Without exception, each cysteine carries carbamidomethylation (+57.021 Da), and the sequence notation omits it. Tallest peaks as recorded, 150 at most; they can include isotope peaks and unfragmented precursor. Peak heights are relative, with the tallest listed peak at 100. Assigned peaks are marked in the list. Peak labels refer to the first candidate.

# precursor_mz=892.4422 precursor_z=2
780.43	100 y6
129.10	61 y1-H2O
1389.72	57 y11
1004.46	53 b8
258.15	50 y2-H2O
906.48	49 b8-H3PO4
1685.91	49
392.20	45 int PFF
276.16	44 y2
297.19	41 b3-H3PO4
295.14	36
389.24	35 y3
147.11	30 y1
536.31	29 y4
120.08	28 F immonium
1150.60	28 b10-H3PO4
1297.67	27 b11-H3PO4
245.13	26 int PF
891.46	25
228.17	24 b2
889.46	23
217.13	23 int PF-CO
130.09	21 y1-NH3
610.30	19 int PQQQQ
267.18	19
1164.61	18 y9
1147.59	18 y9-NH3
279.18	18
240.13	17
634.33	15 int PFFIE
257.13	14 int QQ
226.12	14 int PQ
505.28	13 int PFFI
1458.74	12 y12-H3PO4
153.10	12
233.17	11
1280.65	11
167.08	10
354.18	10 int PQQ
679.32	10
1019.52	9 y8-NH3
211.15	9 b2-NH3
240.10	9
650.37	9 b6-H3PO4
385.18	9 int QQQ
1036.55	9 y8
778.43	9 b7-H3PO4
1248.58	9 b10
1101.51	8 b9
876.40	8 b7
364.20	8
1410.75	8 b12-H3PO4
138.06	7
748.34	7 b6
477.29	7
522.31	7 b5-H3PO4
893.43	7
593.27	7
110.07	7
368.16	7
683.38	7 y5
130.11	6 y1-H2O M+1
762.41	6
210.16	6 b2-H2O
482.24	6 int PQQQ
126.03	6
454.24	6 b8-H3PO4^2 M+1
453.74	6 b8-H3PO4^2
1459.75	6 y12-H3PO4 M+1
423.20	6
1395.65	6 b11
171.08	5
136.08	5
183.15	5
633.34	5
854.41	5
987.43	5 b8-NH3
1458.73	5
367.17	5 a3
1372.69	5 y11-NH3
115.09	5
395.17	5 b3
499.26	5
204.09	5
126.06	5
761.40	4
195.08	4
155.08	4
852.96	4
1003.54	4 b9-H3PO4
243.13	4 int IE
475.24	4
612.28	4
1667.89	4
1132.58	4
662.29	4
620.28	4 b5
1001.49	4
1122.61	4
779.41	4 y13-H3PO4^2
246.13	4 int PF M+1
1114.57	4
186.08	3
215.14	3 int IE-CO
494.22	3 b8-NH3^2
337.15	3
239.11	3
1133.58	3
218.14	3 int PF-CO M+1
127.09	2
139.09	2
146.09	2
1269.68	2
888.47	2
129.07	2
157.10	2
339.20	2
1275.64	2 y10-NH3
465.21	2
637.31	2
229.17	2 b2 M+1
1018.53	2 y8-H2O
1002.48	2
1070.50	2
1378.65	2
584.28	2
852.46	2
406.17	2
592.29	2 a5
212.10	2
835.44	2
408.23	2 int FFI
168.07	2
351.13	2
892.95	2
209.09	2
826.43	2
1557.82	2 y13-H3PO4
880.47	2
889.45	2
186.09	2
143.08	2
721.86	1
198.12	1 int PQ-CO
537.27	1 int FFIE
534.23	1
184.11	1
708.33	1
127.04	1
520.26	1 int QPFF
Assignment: KVS(ph)PQQQQPFFIEK
Assignment confidence: 99%
Modifications: phosphorylation on S3 | Elemental formula: C79H123N20O25P | Calculated mass: 1782.8706 Da | Intensity explained: 70% | Bonds covered: 11 of 13 | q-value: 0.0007 | From protein: ubiquitinyl hydrolase 1 (A0A913X0R9) | Residues: 734-747 | Stretches of unproven order: K1-V2, P4-Q5

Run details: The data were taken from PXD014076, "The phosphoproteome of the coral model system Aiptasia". Organism of origin: Exaiptasia diaphana. Conditions of this sample: material: whole anemones; extract: TiO2 phosphopeptide enrichment after high pH fractionation. Protein digestion was performed with trypsin. The software merged each recognised isotope cluster into one peak at charge 1.